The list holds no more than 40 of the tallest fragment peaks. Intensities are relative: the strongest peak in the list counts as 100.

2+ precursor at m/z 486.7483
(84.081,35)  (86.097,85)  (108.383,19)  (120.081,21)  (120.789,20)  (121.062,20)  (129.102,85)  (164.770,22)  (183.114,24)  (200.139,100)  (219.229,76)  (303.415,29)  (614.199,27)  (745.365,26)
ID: unidentified

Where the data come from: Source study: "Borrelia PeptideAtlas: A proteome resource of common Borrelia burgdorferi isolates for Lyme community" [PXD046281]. The biological material was derived from Borreliella burgdorferi. Recorded for this sample: strain: B31-5A4; method: Q Exactive.